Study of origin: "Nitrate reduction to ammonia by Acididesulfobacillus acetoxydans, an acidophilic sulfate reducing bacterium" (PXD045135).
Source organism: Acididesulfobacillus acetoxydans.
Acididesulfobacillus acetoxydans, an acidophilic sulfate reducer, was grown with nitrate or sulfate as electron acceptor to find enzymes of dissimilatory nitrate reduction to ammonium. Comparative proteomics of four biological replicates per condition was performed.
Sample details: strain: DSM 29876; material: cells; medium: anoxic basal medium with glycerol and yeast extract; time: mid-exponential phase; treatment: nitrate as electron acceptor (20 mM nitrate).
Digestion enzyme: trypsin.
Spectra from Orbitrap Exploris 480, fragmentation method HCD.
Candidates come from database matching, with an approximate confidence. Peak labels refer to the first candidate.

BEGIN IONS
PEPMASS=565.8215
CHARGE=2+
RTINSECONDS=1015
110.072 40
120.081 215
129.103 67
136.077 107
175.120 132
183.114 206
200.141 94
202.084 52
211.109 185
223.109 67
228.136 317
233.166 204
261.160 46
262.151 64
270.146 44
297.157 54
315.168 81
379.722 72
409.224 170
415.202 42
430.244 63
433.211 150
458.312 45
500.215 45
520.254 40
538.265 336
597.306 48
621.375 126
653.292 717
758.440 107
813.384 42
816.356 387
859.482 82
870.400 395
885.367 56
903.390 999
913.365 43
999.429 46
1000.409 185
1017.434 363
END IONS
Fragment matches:
y1+ +R 175.120
y4+ +AVL 458.312
y5+ +Y 621.375
y6+ +H 758.440
y6++ 379.722
y7+ +T 859.482
y7++ 430.244
imm. H 110.072
imm. Y 136.077
Best match: SALTHYAVLR (good, 90%)
Modified residues: none
Error: +3.6 ppm
Matched intensity: 12%
Taxon: Acididesulfobacillus acetoxydans
Residues whose order the peaks leave open: S1-L3, A7-L9
Apparently also in the isolation window: LNSYDEFSR/2 at m/z 565.76, with b2+ 228.136, y2+ 262.151, b3+ 315.168, y3+ 409.224, y4+ 538.265, y5+ 653.292, y6+ 816.356, y7+ 903.390, y8+ 1017.434